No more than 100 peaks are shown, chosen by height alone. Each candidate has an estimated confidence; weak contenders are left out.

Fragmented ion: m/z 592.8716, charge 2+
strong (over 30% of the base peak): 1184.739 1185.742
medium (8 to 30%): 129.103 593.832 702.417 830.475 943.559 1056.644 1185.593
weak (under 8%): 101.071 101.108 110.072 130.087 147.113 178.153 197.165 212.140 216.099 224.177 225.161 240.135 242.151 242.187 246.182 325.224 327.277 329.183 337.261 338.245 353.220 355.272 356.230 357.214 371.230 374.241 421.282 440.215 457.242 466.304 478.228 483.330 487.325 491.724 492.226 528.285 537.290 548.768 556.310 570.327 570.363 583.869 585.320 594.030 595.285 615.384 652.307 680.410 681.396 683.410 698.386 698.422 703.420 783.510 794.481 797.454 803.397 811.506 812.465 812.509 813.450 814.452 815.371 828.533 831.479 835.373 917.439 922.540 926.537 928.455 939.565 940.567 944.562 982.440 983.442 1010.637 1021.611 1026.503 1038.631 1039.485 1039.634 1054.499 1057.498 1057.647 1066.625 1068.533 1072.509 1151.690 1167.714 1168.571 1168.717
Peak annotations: 147.113 [y_1+ +K], 246.182 [y_2+ +V], 374.241 [y_3+ +Q], 487.325 [y_4+ +L], 615.384 [y_5+ +Q], 702.417 [y_6+ +S], 830.475 [y_7+ +Q], 943.559 [y_8+ +L], 1056.644 [y_9+ +L], 242.187 [b_2+ +KL], 355.272 [b_3+ +L], 483.330 [b_4+ +Q], 570.363 [b_5+ +S], 698.422 [b_6+ +Q], 811.506 [b_7+ +L], 939.565 [b_8+ +Q], 1038.631 [b_9+ +V], 129.103 [y_1-H2O+], 130.087 [y_1-NH3+], 356.230 [y_3-H2O+], 357.214 [y_3-NH3+], 812.465 [y_7-H2O+], 813.450 [y_7-NH3+], 926.537 [y_8-NH3+], 224.177 [b_2-H2O+], 225.161 [b_2-NH3+], 337.261 [b_3-H2O+], 338.245 [b_3-NH3+], 466.304 [b_4-NH3+], 680.410 [b_6-H2O+], 681.396 [b_6-NH3+], 794.481 [b_7-NH3+], 922.540 [b_8-NH3+], 1021.611 [b_9-NH3+], 101.108 [a_1+], 327.277 [a_3+], 783.510 [a_7+], 1010.637 [a_9+], 583.869 [p-H2O++], 1184.739 [p+], 329.183 [internal LQS], 457.242 [internal LQSQ], 101.071 [Imm-Q], 703.420 [y_6+ iso1], 812.509 [b_7+ iso1], 814.452 [y_7-NH3+ iso1], 831.479 [y_7+ iso1], 940.567 [b_8+ iso1], 944.562 [y_8+ iso1], 1039.634 [b_9+ iso1], 1057.647 [y_9+ iso1], 1185.742 [p+ iso1]
Suggested sequence: KLLQSQLQVK
Match confidence: 99%
Modified residues: none; Bonds covered: 9 of 9; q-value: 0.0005; Order not shown by the fragments: none

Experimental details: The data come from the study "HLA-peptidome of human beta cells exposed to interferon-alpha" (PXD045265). This sample is of Homo sapiens origin. Immunopeptidomics of the human ECN90 beta-cell line, resting or exposed to interferon-alpha, to see how the cytokine changes the HLA class I peptide repertoire. Only interferon-alpha-treated runs are present in this subset, with biological replicates split into odd and even HPLC fractions. The sample: strain: ECN90 beta-cell line; material: pancreatic beta cells; treatment: interferon-alpha; fraction: odd HPLC fractions pool. The experiment did not involve protease digestion of the sample. Spectra from Q Exactive HF.